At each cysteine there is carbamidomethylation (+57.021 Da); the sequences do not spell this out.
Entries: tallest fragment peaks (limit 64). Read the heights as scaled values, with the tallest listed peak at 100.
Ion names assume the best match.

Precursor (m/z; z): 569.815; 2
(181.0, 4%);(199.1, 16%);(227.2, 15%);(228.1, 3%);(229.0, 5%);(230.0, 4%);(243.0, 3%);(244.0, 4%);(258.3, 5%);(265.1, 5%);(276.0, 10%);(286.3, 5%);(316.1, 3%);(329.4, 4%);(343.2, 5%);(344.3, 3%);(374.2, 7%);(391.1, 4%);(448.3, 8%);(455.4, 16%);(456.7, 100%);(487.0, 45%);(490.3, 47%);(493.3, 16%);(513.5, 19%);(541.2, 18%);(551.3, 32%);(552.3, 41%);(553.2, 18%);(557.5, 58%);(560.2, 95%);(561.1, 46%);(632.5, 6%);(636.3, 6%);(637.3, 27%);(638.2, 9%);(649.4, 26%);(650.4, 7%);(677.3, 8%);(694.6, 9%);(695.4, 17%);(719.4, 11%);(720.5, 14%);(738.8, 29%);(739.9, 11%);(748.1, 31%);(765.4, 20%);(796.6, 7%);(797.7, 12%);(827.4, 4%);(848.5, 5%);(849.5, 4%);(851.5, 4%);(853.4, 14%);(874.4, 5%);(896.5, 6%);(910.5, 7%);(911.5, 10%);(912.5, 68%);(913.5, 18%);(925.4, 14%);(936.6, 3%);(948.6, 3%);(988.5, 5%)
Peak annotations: a2 (199.1), b2 (227.2), y2 (265.1), b3 (374.2), y7++ (456.7), y4 (490.3), y8++ (513.5), b5-NH3 (632.5), y5 (637.3), y5 13C (638.2), b5 (649.4), b5 13C (650.4), y6 (765.4), b7 (874.4), y7 (912.5), y7 13C (913.5), b8 (988.5)
Proposed peptide: LIFQM[+15.9949]PQNK[+4.0251] (prob. 0.99)
Calculated monoisotopic mass: 1137.6154 Da; Matched intensity: 37%; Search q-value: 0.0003; Order taken from the database: P6-Q7

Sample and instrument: The sample originates from Homo sapiens. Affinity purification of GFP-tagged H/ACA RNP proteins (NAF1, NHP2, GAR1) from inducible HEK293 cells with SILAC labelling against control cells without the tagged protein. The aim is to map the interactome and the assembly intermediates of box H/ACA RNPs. Conditions of this sample: strain: Flp-In T-REx 293; material: cells; time: 3 h induction. Digest: trypsin. Acquisition was done on LTQ Orbitrap Elite. Expect fragment mass errors of up to 0.5 m/z.